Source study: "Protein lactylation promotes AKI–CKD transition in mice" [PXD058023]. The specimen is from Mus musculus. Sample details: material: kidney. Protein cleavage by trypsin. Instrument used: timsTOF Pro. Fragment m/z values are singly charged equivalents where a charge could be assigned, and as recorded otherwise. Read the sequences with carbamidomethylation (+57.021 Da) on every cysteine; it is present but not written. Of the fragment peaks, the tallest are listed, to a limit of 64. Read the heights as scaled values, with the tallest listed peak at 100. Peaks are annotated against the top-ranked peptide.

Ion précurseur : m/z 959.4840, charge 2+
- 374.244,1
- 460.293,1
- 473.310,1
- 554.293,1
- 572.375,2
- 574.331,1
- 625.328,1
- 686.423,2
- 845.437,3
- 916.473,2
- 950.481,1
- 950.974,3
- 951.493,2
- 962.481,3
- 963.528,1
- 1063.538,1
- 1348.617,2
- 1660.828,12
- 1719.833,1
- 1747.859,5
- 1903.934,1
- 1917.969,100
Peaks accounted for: y3 = 460.293, b6 = 554.293, y4 = 574.331, b7 = 625.328, prec-H2O(2+) = 950.481, prec-NH3(2+) = 950.974, y7 = 963.528, y14 = 1660.828, y15 = 1747.859, prec = 1917.969
Proposed peptides: {"GLSPAQADSQFLENAK[+86.0368]R": 0.40}
Measured neutral mass: 1916.953 Da